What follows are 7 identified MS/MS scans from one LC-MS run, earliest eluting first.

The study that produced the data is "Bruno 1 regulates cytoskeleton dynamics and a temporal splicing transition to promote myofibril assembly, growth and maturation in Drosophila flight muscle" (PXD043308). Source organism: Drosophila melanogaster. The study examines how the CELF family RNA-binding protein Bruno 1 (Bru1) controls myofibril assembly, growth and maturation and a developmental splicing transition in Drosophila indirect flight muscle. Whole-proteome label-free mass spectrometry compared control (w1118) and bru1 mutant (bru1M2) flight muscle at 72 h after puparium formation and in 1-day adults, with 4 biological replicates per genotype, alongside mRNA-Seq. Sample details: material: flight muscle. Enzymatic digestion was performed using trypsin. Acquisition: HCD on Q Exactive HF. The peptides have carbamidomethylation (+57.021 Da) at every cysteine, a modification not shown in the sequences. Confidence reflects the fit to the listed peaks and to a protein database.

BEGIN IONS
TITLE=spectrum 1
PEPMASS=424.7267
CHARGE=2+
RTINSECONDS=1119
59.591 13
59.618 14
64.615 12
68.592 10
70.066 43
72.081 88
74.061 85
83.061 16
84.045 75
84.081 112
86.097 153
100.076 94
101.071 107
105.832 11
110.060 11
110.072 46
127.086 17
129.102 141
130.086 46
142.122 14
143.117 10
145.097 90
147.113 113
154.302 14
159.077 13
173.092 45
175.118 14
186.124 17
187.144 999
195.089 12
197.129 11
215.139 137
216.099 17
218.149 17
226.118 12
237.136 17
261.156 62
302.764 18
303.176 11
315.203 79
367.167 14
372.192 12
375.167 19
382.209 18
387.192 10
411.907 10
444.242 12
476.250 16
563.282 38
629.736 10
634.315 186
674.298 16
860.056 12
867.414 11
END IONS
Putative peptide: TIASSQNK (0.99)
Chemical formula: C34H61N11O14
Monoisotopic mass: 847.4399 Da
Matched intensity: 73%
Bond coverage: 5 of 7
Ion assignments: 187.144 a2, 634.315 y6, 86.097 imm. L/I, 129.102 y1-H2O, 215.139 b2, 147.113 y1, 84.081 imm. K-NH3, 101.071 imm. Q, 74.061 a1, 84.045 imm. Q-NH3, 261.156 y2, 130.086 y1-NH3, 563.282 y5, 216.099 internal SQ, 476.250 y4, 159.077 internal AS, 372.192 y3-NH3, 197.129 b2-H2O

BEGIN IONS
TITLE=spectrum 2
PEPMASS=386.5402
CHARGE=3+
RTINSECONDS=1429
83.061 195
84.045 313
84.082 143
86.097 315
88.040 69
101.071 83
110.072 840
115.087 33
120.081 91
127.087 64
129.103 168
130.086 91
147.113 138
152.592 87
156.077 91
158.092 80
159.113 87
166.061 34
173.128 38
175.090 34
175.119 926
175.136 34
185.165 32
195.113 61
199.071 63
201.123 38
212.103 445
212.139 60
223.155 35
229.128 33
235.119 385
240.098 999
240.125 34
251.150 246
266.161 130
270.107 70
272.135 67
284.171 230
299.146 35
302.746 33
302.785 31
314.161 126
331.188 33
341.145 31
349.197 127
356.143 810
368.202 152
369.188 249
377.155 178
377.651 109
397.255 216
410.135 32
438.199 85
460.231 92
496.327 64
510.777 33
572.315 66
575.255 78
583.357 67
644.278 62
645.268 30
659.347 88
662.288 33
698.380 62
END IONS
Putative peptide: HPPQDSVLHK (0.99)
Chemical formula: C51H80N16O15
Monoisotopic mass: 1156.5989 Da
Matched intensity: 40%
Bond coverage: 8 of 9
Ion assignments: 110.072 imm. H, 235.119 b2, 86.097 imm. L/I, 84.045 imm. Q-NH3, 284.171 y2, 397.255 y3, 129.103 y1-H2O, 84.082 imm. K-NH3, 147.113 y1, 266.161 y2-H2O, 314.161 b3-H2O, 460.231 b4, 130.086 y1-NH3, 438.199 internal PPQD, 101.071 imm. Q, 575.255 b5, 88.040 imm. D, 583.357 y5, 496.327 y4, 644.278 b6-H2O, 698.380 y6, 662.288 b6, 510.777 y9++, 341.145 internal PQD, 645.268 b6-NH3

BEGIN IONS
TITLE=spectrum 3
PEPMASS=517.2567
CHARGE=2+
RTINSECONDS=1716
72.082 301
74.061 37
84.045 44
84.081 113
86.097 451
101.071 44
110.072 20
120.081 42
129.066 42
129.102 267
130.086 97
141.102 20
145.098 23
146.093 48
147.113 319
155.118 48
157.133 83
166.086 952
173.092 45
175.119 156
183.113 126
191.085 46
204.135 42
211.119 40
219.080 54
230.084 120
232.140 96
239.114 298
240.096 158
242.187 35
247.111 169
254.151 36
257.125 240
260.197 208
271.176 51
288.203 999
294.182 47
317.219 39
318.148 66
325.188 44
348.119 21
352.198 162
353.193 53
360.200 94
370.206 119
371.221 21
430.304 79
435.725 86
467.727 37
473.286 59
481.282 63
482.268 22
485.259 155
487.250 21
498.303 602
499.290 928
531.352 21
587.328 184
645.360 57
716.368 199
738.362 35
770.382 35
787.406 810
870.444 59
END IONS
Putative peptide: VM(+15.99)AENLQGR (0.99)
Chemical formula: C41H72N14O15S
Monoisotopic mass: 1032.5022 Da
Matched intensity: 32%
Bond coverage: 8 of 8
Ion assignments: 787.406 y7, 86.097 imm. L/I, 72.082 imm. V, 716.368 y6, 587.328 y5, 247.111 b2, 175.119 y1, 485.259 precursor-CH4SO++, 183.113 b2-CH4SO, 232.140 y2, 360.200 y3, 435.725 y8-CH4SO++, 318.148 b3, 473.286 y4, 870.444 y8-CH4SO, 84.045 imm. E-H2O, 101.071 imm. Q, 467.727 y8++, 254.151 b3-CH4SO, 770.382 y7-NH3

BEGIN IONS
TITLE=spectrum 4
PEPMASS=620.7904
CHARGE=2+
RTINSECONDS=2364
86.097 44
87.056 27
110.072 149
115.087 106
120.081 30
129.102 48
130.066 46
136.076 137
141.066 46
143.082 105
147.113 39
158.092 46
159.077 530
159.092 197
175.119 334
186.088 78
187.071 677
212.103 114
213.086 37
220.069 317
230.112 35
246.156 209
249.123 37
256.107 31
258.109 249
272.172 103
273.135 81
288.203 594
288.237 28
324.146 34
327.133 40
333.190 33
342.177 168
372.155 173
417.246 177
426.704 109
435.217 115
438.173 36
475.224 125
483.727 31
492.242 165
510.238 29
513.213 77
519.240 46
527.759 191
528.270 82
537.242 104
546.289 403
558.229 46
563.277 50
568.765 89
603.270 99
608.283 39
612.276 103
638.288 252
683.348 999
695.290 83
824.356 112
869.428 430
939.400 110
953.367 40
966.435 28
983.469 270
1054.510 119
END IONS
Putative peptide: DAANWHEEIR (0.99)
Chemical formula: C53H77N17O18
Monoisotopic mass: 1239.5632 Da
Matched intensity: 73%
Bond coverage: 9 of 9
Ion assignments: 683.348 y5, 187.071 b2, 288.203 y2, 159.077 a2, 869.428 y6, 546.289 y4, 175.119 y1, 983.469 y7, 258.109 b3, 159.092 imm. W, 527.759 y8++, 417.246 y3, 372.155 b4, 342.177 y5++, 492.242 y7++, 110.072 imm. H, 1054.510 y8, 435.217 y6++, 426.704 y6-NH3++, 115.087 internal AA-CO, 143.082 internal AA, 612.276 precursor-NH3++, 695.290 b6, 186.088 internal AN, 563.277 y9++, 158.092 y1-NH3, 519.240 y8-NH3++, 558.229 b5, 86.097 imm. L/I, 953.367 b8, 230.112 a3, 324.146 internal WH, 483.727 y7-NH3++, 966.435 y7-NH3, 87.056 imm. N

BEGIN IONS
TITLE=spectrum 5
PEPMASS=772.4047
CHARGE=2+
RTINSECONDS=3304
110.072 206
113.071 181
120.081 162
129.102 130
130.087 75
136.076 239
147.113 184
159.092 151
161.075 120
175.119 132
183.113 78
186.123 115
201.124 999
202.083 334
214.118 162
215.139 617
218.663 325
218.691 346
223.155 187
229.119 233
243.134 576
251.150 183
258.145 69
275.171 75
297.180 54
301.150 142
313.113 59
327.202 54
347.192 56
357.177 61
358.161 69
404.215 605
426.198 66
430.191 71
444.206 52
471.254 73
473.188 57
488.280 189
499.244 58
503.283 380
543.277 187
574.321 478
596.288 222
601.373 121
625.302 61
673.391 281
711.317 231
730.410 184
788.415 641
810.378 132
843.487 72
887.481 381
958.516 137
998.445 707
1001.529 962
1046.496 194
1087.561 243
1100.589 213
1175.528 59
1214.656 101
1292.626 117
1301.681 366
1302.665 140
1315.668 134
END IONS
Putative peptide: IESNVNVDVAVGAEK (0.99)
Chemical formula: C65H110N18O25
Monoisotopic mass: 1542.7890 Da
Matched intensity: 52%
Bond coverage: 12 of 14
Ion assignments: 1001.529 y10, 788.415 y8, 215.139 a2, 404.215 y4, 243.134 b2, 574.321 y6, 887.481 y9, 503.283 y5, 1301.681 y13, 202.083 internal SN, 673.391 y7, 1100.589 y11, 543.277 b5, 147.113 y1, 214.118 internal NV, 301.150 internal SNV, 129.102 y1-H2O, 186.123 internal NV-CO, 1214.656 y12, 130.087 y1-NH3, 430.191 internal ESNV, 258.145 y2-H2O, 426.198 b4-H2O, 357.177 internal VGAE, 347.192 y3, 327.202 internal VAVG, 444.206 b4

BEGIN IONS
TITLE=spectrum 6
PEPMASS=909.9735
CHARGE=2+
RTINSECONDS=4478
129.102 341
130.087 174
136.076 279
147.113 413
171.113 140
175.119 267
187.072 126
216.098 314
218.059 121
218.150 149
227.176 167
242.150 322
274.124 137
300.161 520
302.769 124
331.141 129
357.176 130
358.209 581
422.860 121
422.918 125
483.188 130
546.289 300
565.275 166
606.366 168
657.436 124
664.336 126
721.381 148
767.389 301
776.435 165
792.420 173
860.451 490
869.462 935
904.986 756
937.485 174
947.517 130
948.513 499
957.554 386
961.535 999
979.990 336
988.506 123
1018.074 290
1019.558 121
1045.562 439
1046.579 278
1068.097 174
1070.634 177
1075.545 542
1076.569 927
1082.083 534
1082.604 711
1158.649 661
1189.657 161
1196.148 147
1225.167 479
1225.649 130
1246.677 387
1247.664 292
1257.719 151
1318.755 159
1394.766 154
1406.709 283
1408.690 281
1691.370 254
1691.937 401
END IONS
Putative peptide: ADLICGLGAGVADQLFAK (0.99)
Chemical formula: C80H131N21O25S
Monoisotopic mass: 1817.9346 Da
Matched intensity: 27%
Bond coverage: 13 of 17
Ion assignments: 1076.569 y11, 300.161 b3, 948.513 y9, 147.113 y1, 1246.677 y13, 129.102 y1-H2O, 242.150 internal LGA, 1406.709 y14, 130.087 y1-NH3, 792.420 y7, 606.366 y5, 1189.657 y12, 218.150 y2, 721.381 y6, 357.176 internal DQL, 331.141 internal ICG, 187.072 b2, 1019.558 y10

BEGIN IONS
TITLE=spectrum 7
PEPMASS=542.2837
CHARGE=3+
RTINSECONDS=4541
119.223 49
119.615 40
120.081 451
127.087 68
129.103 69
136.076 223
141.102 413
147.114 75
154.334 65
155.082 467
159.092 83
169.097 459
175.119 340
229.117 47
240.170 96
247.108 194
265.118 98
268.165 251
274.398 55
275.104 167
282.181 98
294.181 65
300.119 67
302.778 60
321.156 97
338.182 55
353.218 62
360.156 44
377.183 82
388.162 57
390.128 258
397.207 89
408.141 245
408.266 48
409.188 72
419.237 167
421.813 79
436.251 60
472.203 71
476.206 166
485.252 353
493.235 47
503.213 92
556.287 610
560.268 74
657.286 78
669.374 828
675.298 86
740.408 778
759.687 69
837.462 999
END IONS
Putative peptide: EYDLPGLPALAFYR (0.99)
Chemical formula: C78H113N17O21
Monoisotopic mass: 1623.8297 Da
Matched intensity: 81%
Bond coverage: 9 of 13
Ion assignments: 837.462 y7, 669.374 y5, 740.408 y6, 556.287 y4, 155.082 internal PG, 169.097 internal PA, 120.081 imm. F, 141.102 internal PA-CO, 485.252 y3, 175.119 y1, 390.128 b3-H2O, 268.165 internal LPG, 408.141 b3, 136.076 imm. Y, 419.237 y7++, 275.104 b2-H2O, 265.118 a2, 282.181 internal LPA, 321.156 y2-NH3, 503.213 b4-H2O, 675.298 b6, 657.286 b6-H2O, 127.087 internal PG-CO, 353.218 internal PALA, 338.182 y2, 229.117 internal DL